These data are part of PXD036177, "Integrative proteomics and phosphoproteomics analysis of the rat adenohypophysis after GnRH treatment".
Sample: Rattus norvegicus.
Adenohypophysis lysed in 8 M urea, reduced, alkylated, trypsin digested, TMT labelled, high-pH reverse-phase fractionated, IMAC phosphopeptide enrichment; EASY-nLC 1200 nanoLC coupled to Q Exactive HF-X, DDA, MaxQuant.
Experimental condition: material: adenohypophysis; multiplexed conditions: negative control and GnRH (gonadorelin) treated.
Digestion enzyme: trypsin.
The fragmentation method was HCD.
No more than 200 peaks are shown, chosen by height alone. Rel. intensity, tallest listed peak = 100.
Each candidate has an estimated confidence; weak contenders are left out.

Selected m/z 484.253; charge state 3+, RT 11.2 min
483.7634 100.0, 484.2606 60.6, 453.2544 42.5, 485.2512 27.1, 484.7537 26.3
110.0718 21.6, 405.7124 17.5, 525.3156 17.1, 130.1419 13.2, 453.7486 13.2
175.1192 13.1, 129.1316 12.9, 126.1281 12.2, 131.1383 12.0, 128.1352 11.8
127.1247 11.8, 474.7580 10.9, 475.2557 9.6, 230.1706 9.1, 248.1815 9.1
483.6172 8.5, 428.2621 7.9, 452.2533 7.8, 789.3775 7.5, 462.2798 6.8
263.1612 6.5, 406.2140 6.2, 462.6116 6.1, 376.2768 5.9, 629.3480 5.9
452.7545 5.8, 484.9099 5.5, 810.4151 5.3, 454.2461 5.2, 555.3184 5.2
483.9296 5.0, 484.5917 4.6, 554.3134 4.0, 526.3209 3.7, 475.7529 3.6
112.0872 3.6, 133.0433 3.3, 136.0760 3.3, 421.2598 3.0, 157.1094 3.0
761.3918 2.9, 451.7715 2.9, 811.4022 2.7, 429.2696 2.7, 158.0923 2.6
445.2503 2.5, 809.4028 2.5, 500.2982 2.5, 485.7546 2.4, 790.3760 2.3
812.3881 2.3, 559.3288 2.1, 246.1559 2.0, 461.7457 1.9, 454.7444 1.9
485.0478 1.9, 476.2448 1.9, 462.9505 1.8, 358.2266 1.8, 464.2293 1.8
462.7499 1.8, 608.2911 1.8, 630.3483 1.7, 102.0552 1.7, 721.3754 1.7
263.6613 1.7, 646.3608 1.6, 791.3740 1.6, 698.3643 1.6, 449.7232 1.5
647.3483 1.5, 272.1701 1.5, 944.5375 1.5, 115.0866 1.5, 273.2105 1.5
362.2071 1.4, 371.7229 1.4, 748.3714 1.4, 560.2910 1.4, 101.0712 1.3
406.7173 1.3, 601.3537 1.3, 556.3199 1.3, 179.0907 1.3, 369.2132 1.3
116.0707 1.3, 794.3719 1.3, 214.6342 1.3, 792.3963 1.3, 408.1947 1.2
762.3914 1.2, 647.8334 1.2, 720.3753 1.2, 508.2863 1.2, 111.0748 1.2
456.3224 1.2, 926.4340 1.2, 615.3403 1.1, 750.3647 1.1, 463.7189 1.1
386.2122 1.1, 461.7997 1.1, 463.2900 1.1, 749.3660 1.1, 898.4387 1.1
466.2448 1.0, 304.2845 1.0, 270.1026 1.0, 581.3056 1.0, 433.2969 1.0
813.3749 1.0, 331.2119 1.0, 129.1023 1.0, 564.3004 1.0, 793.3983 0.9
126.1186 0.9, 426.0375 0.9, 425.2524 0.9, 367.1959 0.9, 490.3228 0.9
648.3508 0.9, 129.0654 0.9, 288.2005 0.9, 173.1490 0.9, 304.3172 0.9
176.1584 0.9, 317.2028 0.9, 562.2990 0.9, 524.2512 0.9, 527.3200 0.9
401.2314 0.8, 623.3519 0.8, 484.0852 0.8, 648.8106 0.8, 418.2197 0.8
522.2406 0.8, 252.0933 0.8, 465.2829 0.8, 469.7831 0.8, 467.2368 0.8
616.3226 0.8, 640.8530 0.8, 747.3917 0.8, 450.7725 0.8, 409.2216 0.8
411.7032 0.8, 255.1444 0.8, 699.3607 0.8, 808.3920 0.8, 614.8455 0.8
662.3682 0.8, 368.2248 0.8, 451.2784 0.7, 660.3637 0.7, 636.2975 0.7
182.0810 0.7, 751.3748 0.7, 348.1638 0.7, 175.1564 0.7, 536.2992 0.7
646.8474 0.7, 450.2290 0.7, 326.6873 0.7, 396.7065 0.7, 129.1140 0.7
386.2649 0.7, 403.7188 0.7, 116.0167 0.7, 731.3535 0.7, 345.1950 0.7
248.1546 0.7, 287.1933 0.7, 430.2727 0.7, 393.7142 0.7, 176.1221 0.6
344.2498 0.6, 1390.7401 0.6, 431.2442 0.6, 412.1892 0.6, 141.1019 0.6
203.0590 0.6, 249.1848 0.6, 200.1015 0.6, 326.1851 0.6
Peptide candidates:
1) [+229.1629]-QAAEC[+57.0215]HPPVGR, 0.99
Chemical formula: C58[13C]4H100N19[15N]O18S | Explained intensity: 28% | Bonds covered: 8 of 10 | Order not fixed by the main ion series: V9-G10
Marked peaks: y1 +R = 175.1192, y3 +VG = 331.2119, y4 +P = 428.2621, y4(2+) = 214.6342, y5 +P = 525.3156, y5(2+) = 263.1612, y6 +H = 662.3682, y7(2+) +C[+57.0215] = 411.7032, b1 +[+229.1629]-Q = 358.2266, b3 +AA = 500.2982, b4 +E = 629.3480, b5 +C[+57.0215] = 789.3775, b6 +H = 926.4340, b6(2+) = 463.7189, y1-H2O = 157.1094, y1-NH3 = 158.0923, y5-NH3 = 508.2863, a4 = 601.3537, a6 = 898.4387, internal-HPPV = 431.2442, imm(Q) = 101.0712, imm(E) = 102.0552, imm(H) = 110.0718, imm(R-NH3) = 112.0872, imm(R) = 129.1140, imm(C(cam)) = 133.0433, cleaved tag = 230.1706, reporter = 126.1186, reporter = 126.1281, reporter = 127.1247, reporter = 128.1352, reporter = 129.1316, reporter = 130.1419, reporter = 131.1383, imm(H) 13C = 111.0748, y1 13C = 176.1221, y5(2+) 13C = 263.6613, y4 13C = 429.2696, y4 13C2 = 430.2727, y5 13C = 526.3209, y5 13C2 = 527.3200, b4 13C = 630.3483, b5 13C = 790.3760, b5 13C2 = 791.3740